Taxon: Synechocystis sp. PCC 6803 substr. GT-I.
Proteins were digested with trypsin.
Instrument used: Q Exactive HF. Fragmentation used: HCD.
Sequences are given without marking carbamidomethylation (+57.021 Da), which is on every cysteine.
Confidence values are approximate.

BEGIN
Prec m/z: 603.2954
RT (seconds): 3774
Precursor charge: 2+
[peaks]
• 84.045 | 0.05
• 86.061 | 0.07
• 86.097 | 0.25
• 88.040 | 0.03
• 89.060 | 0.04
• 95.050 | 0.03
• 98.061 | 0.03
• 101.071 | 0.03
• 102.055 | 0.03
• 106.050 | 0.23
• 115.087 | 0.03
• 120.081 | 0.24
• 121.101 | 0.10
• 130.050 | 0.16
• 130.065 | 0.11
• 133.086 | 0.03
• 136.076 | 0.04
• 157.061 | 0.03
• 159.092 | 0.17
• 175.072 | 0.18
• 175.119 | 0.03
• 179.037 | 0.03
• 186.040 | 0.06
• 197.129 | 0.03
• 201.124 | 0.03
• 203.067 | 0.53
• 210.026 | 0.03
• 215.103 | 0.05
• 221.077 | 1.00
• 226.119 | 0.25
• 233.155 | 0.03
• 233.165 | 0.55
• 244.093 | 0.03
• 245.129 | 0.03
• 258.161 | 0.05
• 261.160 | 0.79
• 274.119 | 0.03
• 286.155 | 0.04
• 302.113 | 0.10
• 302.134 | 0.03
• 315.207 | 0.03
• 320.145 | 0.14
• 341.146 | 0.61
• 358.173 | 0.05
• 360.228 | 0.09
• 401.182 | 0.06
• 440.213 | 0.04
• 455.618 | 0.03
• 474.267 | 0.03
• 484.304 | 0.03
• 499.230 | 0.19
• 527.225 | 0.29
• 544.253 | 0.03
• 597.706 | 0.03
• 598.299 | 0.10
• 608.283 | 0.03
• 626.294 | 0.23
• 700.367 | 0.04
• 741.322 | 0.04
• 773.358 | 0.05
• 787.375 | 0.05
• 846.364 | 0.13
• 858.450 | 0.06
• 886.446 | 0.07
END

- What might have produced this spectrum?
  {"FLVPQDWVN(deam)S": "very strong"}

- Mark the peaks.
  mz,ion
221.077,y2
261.160,b2
341.146,internal PQD
233.165,a2
203.067,y2-18
527.225,internal PQDW
226.119,internal PQ
86.097,imm(L/I)
120.081,imm(F)
626.294,internal PQDWV
106.050,y1
159.092,imm(W)
320.145,y3
846.364,y7
302.113,internal DW
360.228,b3
886.446,b7
401.182,internal DWV
858.450,a7
84.045,imm(Q-17)
258.161,internal WV-28
215.103,internal VN(deam)
440.213,internal VPQD
741.322,internal PQDWVN(deam)
286.155,internal WV
700.367,b6
302.134,y3-18
88.040,y1-18
101.071,imm(Q)
274.119,internal DW-28
197.129,internal VP
244.093,internal QD